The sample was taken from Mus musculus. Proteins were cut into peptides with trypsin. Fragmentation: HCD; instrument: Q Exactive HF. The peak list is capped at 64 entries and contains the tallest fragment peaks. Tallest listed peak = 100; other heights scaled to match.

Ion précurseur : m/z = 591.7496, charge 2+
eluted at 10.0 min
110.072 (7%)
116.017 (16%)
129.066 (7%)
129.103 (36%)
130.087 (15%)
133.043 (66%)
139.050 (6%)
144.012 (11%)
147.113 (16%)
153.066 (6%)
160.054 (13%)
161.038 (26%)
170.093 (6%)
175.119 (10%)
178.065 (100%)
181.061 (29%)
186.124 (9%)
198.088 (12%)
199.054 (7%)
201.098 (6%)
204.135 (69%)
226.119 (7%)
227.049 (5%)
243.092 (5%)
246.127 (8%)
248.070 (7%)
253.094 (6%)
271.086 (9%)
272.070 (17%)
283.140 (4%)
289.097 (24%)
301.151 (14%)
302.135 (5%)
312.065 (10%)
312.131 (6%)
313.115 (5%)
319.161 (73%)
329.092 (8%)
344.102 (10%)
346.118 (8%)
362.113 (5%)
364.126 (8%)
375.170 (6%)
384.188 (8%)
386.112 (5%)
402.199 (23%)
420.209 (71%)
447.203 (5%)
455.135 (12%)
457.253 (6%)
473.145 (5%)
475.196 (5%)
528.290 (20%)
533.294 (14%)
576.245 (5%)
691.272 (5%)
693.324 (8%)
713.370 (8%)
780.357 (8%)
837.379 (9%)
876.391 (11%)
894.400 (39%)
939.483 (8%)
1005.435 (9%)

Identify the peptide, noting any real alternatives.
C[Carbamidomethyl]QGGSC[Carbamidomethyl]ITN[Deamidated]GK
ID confidence: very high

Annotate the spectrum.
| m/z | ion |
|---|---|
| 129.103 | y(1)-H2O |
| 130.087 | y(1)-NH3 |
| 133.043 | a(1) |
| 147.113 | y(1) |
| 186.124 | y(2)-H2O |
| 204.135 | y(2) |
| 248.070 | int(SC[Carbamidomethyl]) |
| 271.086 | b(2)-H2O |
| 272.070 | b(2)-NH3 |
| 289.097 | b(2) |
| 301.151 | y(3)-H2O |
| 302.135 | y(3)-NH3 |
| 319.161 | y(3) |
| 329.092 | b(3)-NH3 |
| 346.118 | b(3) |
| 362.113 | int(GGSC[Carbamidomethyl]) |
| 375.170 | int(C[Carbamidomethyl]IT) |
| 386.112 | b(4)-NH3 |
| 402.199 | y(4)-H2O |
| 420.209 | y(4) |
| 473.145 | b(5)-NH3 |
| 533.294 | y(5) |
| 693.324 | y(6) |
| 780.357 | y(7) |
| 837.379 | y(8) |
| 876.391 | y(9)-H2O |
| 894.400 | y(9) |
| 1005.435 | y(10)-NH3 |